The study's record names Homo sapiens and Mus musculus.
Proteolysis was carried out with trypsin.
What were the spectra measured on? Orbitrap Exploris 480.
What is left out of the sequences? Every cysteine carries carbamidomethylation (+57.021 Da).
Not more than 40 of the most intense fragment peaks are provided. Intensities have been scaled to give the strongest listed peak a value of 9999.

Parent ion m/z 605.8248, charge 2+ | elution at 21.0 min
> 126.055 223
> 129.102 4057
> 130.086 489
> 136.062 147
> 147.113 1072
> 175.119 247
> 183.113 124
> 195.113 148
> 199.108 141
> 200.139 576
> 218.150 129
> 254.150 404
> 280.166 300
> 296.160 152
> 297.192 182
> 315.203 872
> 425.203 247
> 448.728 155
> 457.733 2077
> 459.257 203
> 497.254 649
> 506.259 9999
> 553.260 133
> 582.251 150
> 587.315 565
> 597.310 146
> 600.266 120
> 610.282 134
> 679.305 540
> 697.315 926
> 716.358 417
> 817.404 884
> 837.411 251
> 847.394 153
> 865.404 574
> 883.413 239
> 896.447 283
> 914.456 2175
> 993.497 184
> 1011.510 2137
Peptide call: AKPPTEGAGSPAK
Probability correct: 99%
Mods: none | Precursor error: -0.3 ppm | Matched intensity: 87% | Bond coverage: 9 of 12 | Source protein: Fas-binding factor 1 (FBF1, Q8TES7) | Protein positions: 394-406 | Residues whose order the peaks leave open: A1-K2, G7-A8, G9-S10
Assignments:
mz,ion
129.102,y1-H2O
130.086,y1-NH3
147.113,y1
183.113,b2-NH3
195.113,int PP
199.108,int PT
200.139,b2
218.150,y2
280.166,b3-NH3
296.160,int PPT
297.192,b3
315.203,y3
425.203,int PPTE
448.728,b10++
457.733,y10++
459.257,y5
497.254,b11++
506.259,y11++
553.260,int PPTEGA
587.315,y7
597.310,precursor-NH3++
716.358,y8
817.404,y9
896.447,b10
914.456,y10
993.497,b11
1011.510,y11